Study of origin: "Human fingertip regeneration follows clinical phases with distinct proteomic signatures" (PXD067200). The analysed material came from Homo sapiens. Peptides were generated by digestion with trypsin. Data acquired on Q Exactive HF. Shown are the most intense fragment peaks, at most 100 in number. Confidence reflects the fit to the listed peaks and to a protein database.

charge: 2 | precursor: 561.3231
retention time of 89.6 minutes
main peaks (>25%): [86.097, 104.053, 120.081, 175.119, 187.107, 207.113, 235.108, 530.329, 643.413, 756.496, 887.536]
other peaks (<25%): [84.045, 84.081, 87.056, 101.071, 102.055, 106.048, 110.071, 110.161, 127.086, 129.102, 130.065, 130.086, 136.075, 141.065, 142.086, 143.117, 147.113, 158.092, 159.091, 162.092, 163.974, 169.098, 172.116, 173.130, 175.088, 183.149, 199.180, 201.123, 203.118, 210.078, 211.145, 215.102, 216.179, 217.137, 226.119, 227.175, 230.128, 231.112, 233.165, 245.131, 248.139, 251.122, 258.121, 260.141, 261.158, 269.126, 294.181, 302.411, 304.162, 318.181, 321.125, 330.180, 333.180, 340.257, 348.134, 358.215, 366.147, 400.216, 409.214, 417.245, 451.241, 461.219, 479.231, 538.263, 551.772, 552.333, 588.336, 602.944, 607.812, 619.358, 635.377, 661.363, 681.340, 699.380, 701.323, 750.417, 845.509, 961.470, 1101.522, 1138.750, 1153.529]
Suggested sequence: SFMLLILER
Assignment confidence: very high, 99%
PTMs: none
Calculated monoisotopic mass: 1120.6315 Da
Share of listed intensity explained: 65%
Bond coverage: 7 of 8
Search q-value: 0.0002
Protein match: Thyroxine-binding globulin (SERPINA7, P05543)
Order not shown by the fragments: S1-F2
Ion assignments: Imm-E-H2O = 84.045 | Imm-L/I = 86.097 | Imm-E = 102.055 | Imm-M = 104.053 | Imm-F = 120.081 | y1-NH3+ = 158.092 | y1+ = 175.119 | internal LL-CO = 199.180 | a2+ = 207.113 | internal ML-CO = 217.137 | internal LL = 227.175 | b2+ = 235.108 | internal ML = 245.131 | y2+ = 304.162 | internal LLI = 340.257 | b3-H2O+ = 348.134 | internal MLL = 358.215 | b3+ = 366.147 | y3-NH3+ = 400.216 | y3+ = 417.245 | b4-H2O+ = 461.219 | b4+ = 479.231 | y4+ = 530.329 | y5+ = 643.413 | y6+ = 756.496 | y7+ = 887.536